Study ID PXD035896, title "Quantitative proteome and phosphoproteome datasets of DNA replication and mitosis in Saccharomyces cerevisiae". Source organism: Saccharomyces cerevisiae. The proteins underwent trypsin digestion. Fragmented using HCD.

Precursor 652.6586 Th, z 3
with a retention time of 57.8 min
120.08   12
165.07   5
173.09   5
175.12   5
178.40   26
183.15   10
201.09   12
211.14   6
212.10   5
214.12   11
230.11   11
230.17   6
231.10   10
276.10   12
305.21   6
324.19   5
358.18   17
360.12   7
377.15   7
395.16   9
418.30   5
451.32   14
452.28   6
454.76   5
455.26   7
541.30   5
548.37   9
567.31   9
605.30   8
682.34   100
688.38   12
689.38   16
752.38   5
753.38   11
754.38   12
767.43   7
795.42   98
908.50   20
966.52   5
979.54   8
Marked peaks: 395.16 = y3 +M(ox)QT; 605.30 = y5 +PI; 452.28 = b1 +(tmtpro)-F; 567.31 = b2 +D; 682.34 = b3 +D; 795.42 = b4 +L; 908.50 = b5 +I; 979.54 = b6 +A; 230.11 = y2-H2O; 231.10 = y2-NH3; 377.15 = y3-H2O; 541.30 = y5-CH4SO; 767.43 = a4; 173.09 = AE-CO internal; 183.15 = PI-CO internal; 201.09 = AE internal; 211.14 = PI internal; 212.10 = NP internal; 276.10 = M(ox)Q internal; 358.18 = PIM(ox) internal; 120.08 = immonium F; 305.21 = cleaved tag
Likeliest peptide: (tmtpro)-FDDLIAEENPIM(ox)QT, 0.99
Monoisotopic mass: 1954.9518 Da | Error: +1.1 ppm | Share of listed intensity explained: 70% | Bond coverage: 8 of 13 | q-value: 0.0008 | Neutral mass: 1954.954 Da | Cleavage: one end was not made by the enzyme